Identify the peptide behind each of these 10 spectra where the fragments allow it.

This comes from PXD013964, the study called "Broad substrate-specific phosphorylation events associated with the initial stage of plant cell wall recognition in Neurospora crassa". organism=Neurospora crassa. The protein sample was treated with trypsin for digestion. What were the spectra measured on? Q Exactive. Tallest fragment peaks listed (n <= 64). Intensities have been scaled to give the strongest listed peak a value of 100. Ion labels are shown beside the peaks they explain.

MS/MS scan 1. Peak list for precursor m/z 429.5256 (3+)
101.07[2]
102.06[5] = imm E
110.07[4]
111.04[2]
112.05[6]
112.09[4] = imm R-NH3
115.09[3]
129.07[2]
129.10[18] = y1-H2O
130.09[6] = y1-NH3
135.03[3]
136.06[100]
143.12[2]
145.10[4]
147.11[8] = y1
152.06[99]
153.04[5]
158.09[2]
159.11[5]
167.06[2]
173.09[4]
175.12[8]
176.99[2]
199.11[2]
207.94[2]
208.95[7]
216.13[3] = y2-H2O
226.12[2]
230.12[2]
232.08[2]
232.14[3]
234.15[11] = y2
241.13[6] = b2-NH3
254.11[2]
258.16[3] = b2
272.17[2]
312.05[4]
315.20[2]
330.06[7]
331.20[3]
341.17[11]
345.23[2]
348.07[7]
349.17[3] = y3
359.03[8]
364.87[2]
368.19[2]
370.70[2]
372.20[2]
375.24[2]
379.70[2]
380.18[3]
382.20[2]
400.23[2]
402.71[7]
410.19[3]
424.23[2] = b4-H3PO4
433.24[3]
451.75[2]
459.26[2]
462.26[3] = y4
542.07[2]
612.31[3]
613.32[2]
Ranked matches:
  TRPS(ph)SSEIDSK	0.35
  TRPSSS(ph)EIDSK	0.30
  TRPSS(ph)SEIDSK	0.25
The fragments leave the site open.
Organism: Neurospora crassa

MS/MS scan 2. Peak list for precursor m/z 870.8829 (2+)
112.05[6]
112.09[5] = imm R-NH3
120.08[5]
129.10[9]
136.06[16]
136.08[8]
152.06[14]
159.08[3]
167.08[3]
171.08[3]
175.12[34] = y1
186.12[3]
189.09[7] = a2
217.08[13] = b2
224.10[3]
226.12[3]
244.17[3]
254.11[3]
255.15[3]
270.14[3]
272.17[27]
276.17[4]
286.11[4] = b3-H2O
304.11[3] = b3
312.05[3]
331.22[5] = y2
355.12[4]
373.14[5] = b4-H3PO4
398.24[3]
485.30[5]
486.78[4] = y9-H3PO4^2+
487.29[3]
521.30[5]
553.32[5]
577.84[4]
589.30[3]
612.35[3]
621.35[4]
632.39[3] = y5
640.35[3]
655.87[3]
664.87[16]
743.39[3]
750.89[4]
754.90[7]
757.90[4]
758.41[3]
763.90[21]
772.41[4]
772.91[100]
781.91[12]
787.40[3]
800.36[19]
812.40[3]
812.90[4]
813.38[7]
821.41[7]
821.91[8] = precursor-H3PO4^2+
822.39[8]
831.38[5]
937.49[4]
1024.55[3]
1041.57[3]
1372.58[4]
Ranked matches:
  SESS(ph)LSTGS(ph)LSTIRR	0.25
  SESSLS(ph)TGS(ph)LSTIRR	0.15
  SESS(ph)LSTGSLS(ph)TIRR	0.10
  SESS(ph)LST(ph)GSLSTIRR	0.10
  other	0.40
The fragments leave the site open.

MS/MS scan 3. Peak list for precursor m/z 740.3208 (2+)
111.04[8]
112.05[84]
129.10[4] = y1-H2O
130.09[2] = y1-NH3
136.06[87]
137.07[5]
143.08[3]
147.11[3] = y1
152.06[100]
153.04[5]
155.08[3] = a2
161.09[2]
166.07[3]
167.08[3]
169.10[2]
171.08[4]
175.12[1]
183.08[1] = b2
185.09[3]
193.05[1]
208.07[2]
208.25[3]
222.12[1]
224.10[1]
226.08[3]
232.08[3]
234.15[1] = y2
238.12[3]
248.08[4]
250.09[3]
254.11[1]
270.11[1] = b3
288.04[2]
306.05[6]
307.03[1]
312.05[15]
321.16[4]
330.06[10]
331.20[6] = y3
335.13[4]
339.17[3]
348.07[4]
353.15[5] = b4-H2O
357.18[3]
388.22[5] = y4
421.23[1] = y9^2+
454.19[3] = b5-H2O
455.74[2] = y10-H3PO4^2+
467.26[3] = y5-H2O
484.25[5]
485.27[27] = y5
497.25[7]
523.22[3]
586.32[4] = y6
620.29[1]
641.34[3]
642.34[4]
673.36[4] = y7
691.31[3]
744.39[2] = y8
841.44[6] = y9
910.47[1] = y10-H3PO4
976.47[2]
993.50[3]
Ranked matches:
  (pyro)-QASTTS(ph)PASTPGPSK	0.95
Molecular formula: C58H95N16O27P
Calculated mass: 1478.6290 Da
Organism: Neurospora crassa

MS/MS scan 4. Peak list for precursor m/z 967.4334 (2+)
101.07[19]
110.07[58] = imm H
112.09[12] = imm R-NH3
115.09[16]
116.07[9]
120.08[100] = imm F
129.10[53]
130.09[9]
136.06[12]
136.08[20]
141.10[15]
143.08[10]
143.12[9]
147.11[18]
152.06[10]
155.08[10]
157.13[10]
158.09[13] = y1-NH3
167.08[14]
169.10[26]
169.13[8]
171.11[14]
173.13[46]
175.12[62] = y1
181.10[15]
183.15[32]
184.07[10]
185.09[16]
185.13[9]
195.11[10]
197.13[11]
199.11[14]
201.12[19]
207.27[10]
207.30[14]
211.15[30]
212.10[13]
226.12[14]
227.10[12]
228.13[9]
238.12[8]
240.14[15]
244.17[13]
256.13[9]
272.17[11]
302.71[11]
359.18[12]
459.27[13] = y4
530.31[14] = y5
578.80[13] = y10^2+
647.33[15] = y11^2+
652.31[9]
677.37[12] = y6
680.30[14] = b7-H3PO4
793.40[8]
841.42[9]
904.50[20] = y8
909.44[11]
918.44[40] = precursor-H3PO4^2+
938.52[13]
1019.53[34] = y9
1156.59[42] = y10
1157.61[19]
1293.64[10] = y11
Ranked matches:
  T(ph)SGSDIHHDNLFAGINR	0.50
  TSGS(ph)DIHHDNLFAGINR	0.25
  TS(ph)GSDIHHDNLFAGINR	0.20
The fragments leave the site open.
Organism: Neurospora crassa

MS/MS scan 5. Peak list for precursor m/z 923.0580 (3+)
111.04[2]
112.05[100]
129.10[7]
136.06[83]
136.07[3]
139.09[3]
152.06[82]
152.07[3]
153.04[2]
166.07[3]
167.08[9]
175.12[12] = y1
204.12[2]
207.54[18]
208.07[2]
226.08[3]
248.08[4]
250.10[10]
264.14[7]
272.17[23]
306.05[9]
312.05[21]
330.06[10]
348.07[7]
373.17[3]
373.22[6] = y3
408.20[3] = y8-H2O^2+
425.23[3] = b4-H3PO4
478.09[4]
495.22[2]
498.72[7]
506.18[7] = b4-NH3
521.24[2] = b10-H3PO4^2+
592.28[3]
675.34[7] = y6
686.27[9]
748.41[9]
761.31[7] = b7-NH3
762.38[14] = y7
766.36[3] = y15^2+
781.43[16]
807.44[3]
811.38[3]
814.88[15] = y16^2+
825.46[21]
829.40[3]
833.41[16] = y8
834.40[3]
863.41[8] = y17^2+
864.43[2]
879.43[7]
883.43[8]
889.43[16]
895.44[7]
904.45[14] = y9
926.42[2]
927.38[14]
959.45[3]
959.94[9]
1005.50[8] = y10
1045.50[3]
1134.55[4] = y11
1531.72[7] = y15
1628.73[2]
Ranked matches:
  QGRT(ph)PTGPS(ph)PPPANDETAASSTNPTR	0.75
  QGRTPT(ph)GPS(ph)PPPANDETAASSTNPTR	0.05
  QGRT(ph)PT(ph)GPSPPPANDETAASSTNPTR	0.05
The fragments leave the site open.
Organism: Neurospora crassa

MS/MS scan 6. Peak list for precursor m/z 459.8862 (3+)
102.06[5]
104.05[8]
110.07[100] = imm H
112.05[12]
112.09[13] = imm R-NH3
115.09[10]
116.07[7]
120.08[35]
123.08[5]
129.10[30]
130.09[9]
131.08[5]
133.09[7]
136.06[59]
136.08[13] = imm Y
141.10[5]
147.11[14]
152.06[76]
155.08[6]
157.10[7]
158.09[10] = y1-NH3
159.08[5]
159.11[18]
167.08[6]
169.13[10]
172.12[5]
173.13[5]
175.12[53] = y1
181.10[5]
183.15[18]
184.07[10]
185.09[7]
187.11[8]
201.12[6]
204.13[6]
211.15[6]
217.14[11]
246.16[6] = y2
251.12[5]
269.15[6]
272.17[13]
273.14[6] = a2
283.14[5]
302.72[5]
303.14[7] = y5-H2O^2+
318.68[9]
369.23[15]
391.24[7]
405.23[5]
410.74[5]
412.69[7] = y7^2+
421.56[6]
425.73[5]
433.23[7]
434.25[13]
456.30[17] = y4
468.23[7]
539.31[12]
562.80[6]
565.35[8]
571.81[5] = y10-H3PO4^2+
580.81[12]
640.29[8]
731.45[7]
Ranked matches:
  HYRPNSS(ph)PIAR	0.70
  HYRPNS(ph)SPIAR	0.20
The fragments leave the site open.
Organism: Neurospora crassa

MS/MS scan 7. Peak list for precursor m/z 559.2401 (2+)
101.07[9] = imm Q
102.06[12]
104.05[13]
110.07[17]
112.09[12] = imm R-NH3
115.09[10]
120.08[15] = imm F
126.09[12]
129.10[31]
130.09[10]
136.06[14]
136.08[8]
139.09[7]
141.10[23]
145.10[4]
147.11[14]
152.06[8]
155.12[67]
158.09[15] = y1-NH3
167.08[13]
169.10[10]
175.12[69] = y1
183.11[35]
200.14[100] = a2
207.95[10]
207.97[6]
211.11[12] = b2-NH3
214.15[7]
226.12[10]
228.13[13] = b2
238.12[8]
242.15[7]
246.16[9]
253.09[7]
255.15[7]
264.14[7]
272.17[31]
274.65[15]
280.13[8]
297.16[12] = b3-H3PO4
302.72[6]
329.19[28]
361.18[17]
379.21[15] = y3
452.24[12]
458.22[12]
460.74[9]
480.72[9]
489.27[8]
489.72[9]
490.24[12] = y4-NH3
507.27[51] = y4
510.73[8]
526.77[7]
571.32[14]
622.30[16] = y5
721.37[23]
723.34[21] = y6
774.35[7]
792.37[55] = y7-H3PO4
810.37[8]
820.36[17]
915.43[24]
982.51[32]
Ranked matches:
  NIS(ph)TDQGFR	0.99
Molecular formula: C43H69N14O19P
Calculated mass: 1116.4601 Da
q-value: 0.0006
Organism: Neurospora crassa

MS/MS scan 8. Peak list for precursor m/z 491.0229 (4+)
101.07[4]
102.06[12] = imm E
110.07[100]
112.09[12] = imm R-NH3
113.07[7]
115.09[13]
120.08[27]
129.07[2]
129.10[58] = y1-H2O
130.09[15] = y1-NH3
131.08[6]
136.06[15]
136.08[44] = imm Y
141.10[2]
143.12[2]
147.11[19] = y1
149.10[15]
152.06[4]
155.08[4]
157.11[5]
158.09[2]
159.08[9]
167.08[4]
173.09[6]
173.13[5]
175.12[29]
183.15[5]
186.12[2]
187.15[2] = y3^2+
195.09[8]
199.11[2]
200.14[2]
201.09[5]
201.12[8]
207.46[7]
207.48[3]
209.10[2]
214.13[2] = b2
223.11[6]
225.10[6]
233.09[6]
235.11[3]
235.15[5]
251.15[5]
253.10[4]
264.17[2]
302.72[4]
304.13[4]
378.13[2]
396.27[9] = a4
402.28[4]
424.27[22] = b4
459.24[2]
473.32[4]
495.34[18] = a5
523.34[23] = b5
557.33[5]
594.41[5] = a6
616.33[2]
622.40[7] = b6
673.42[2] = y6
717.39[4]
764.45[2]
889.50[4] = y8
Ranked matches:
  RGPLVVYSAETDGKDLIK	0.90
Molecular formula: C87H145N23O28
Calculated mass: 1960.0629 Da
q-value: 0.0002
Organism: Neurospora crassa

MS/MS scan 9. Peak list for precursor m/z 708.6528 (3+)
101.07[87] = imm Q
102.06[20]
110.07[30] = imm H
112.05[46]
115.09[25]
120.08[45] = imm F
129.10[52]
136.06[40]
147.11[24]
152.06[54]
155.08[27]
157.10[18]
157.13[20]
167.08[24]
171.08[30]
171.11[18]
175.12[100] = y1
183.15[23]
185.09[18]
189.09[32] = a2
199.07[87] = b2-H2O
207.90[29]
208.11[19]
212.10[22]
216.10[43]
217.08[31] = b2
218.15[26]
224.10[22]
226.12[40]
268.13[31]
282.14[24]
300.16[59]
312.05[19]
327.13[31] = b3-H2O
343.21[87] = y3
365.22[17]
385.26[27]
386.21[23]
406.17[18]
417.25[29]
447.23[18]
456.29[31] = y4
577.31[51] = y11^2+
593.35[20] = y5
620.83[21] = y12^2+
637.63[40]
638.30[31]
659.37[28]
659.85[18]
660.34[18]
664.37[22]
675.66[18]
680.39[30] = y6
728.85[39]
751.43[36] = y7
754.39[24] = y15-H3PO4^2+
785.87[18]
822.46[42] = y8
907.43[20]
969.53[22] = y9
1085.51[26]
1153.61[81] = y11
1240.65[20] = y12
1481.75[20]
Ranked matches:
  DTQSSS(ph)PTSPSFAASHLPAR	0.90
Molecular formula: C86H135N26O35P
Calculated mass: 2122.9321 Da
Organism: Neurospora crassa

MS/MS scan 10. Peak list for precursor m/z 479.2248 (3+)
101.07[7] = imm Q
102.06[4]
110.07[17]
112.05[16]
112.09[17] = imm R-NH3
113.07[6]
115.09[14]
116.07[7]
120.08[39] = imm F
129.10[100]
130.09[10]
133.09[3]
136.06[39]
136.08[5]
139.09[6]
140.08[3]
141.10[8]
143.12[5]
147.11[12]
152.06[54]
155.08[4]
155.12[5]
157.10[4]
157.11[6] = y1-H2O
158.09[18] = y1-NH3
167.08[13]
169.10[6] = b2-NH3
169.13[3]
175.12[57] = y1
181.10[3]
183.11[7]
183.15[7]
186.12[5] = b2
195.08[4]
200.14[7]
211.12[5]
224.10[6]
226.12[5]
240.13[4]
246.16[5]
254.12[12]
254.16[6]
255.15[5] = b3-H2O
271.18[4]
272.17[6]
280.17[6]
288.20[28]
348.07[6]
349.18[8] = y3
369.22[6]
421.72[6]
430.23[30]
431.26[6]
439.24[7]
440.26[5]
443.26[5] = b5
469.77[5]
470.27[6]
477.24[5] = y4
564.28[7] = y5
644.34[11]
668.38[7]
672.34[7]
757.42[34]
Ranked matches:
  KGSIGTFT(ph)SQSSR	0.55
  KGSIGT(ph)FTSQSSR	0.35
The fragments leave the site open.
Organism: Neurospora crassa